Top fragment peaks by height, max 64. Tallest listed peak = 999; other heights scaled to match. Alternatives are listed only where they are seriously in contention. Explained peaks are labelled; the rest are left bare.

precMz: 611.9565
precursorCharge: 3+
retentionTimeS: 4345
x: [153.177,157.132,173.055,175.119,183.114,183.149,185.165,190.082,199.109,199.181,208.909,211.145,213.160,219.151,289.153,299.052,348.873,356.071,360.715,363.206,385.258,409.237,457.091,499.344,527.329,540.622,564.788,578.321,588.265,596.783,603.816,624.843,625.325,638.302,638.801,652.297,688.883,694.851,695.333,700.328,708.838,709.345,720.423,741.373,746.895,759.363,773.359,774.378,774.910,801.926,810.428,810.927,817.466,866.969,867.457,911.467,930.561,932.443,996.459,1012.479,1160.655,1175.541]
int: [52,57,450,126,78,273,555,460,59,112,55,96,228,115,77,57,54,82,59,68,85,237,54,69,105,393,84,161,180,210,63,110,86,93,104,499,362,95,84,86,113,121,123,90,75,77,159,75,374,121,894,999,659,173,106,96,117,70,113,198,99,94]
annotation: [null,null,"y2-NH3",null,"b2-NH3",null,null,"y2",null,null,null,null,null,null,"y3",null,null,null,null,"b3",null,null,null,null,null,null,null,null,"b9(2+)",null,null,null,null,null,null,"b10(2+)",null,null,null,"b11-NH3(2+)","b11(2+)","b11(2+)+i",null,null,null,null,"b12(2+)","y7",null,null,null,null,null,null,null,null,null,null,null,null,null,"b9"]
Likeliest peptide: KAYWQVHM[Oxidation]DQLEVGN (98%)
Molecular formula: C81H120N22O25S | Calculated monoisotopic mass: 1832.8516 Da | Backbone bonds with an ion: 7 of 14 | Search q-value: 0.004 | Peptide ends: one end was not made by the enzyme | Order not fixed by the main ion series: K1-Y3, W4-M8, G14-N15

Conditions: Taxon: Mus musculus. Proteolysis: trypsin. Data were collected with HCD fragmentation on Orbitrap Exploris 480.